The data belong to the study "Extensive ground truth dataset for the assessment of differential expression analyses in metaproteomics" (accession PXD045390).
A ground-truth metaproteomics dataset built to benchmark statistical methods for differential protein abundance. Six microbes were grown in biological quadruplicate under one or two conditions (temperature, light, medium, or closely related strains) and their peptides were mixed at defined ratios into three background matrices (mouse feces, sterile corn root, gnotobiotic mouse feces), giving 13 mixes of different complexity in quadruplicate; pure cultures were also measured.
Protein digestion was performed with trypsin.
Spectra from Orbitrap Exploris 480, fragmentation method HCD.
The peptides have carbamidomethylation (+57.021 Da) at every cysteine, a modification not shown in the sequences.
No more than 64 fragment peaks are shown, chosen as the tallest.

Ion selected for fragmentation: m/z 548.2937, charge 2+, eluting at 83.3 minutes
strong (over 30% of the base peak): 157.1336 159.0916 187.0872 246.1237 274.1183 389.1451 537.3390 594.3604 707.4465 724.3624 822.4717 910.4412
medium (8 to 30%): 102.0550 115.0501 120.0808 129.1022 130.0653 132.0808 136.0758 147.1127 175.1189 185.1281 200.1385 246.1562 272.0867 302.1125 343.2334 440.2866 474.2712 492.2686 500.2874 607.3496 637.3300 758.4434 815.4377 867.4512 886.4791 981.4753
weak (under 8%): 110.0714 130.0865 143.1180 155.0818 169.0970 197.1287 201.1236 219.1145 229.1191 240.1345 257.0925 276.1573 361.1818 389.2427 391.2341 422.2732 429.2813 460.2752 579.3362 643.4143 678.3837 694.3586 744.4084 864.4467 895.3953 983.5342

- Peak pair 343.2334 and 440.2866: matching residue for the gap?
  Spacing 97.0532 -> proline (P), residue mass 97.0528.

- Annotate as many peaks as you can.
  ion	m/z
y1	147.1127
y3	343.2334
y4	440.2866
y5	537.3390
y6	594.3604
y7	707.4465
y8	822.4717
b2	274.1183
b3	389.1451
y1-H2O	129.1022
y1-NH3	130.0865
y4-H2O	422.2732
a2	246.1237
internal-GP	155.0818
internal-PV	197.1287
internal-DL-CO	201.1236
internal-DL	229.1191
internal-WD	302.1125
internal-PPPV	391.2341
imm W	159.0916

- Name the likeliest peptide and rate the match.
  {"SWDLGPPPVK": "99%"}
Further peaks fit a co-eluting peptide: IAWSYIDAR [z=2] - y1 175.1189, b2 185.1281, y2 246.1562, y3 361.1818, y5 637.3300, y6 724.3624, y7 910.4412, y8 981.4753